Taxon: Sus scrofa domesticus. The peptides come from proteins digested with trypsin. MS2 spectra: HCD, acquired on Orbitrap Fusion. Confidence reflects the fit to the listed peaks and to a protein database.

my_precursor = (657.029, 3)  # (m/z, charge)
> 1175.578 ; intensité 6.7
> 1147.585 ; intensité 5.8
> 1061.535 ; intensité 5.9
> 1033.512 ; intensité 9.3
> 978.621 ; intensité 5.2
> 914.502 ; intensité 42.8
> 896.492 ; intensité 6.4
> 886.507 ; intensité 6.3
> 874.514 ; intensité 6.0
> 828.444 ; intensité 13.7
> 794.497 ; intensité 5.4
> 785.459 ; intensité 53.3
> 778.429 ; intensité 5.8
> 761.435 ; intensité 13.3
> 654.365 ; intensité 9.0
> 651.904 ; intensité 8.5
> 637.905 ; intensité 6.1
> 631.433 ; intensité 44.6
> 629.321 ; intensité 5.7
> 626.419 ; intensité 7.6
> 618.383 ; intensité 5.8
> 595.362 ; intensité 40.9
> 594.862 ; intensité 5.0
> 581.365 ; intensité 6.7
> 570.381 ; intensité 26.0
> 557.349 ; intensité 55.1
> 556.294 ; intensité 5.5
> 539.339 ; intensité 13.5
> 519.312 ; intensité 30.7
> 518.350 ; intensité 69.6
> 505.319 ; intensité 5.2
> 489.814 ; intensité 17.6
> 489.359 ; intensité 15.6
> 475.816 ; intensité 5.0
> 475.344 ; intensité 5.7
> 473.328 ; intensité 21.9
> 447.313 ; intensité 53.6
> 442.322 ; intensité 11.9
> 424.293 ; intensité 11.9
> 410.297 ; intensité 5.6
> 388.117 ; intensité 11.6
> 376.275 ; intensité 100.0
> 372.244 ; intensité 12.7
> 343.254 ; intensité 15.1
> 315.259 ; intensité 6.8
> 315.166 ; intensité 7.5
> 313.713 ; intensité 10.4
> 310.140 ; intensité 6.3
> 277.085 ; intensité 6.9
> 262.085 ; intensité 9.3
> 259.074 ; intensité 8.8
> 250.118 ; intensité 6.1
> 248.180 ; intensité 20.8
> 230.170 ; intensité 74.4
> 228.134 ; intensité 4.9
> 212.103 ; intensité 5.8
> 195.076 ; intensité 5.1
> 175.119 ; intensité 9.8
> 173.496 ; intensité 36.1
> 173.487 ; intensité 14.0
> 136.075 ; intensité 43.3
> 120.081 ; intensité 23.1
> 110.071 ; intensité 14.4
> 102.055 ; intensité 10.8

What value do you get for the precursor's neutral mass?
The m/z less the proton mass (1.00728), all multiplied by 3, is 1968.065 Da.

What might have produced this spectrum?
[TMT6plex]-LVDVEEM[Oxidation]NYLAAK[TMT6plex] (0.99)

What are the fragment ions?
376.275 y1; 447.313 y2; 518.350 y3; 631.433 y4; 794.497 y5; 343.254 b1; 442.322 b2; 557.349 b3; 785.459 b5; 914.502 b6; 1061.535 b7; 1175.578 b8; 539.339 b3-H2O; 896.492 b6-H2O; 315.259 a1; 886.507 a6; 1147.585 a8; 259.074 int(EM[Oxidation]-H2O); 262.085 int(M[Oxidation]N); 277.085 int(EM[Oxidation]); 102.055 E immonium; 136.075 Y immonium; 230.170 intact tag